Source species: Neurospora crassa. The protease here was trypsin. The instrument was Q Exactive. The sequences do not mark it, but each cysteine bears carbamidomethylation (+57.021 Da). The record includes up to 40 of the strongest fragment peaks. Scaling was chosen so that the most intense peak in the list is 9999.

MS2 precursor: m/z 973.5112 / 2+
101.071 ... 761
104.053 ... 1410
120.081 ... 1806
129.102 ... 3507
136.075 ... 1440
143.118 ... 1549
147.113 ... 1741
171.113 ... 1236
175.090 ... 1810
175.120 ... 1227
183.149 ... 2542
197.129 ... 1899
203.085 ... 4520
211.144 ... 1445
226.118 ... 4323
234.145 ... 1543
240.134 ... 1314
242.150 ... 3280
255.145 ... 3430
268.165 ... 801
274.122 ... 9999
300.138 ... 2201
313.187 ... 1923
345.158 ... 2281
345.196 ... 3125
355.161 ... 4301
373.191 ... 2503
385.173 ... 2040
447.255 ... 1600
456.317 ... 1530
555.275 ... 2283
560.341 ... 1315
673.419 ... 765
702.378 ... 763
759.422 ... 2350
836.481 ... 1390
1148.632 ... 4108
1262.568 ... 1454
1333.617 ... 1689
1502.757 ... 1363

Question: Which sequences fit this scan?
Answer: MAAVAPQEPSQYLLNVSK
Estimated confidence: almost certain
Alternatives: -

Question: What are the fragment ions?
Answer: Imm-Q = 101.071 | Imm-M = 104.053 | y1-H2O = 129.102 | Imm-Y = 136.075 | y1 = 147.113 | a2 = 175.090 | b2 = 203.085 | y2 = 234.145 | internal AAV = 242.150 | internal VAP = 268.165 | b3 = 274.122 | internal AAVA = 313.187 | a4 = 345.196 | internal PQE = 355.161 | b4 = 373.191 | y4 = 447.255 | y5 = 560.341 | y6 = 673.419 | internal PSQYLL = 702.378 | y7 = 836.481 | y10 = 1148.632

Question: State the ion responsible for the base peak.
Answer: For m/z 274.122, the assignment is b3: the first 3 residues (MAA), charge 1+.

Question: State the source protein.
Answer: Cysteine synthase 1 (cys-17, Q7RYW6), residues 17 to 34.

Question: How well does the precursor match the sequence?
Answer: Expected m/z 973.5062; deviation +5.1 ppm.

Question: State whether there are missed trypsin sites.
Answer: There are none.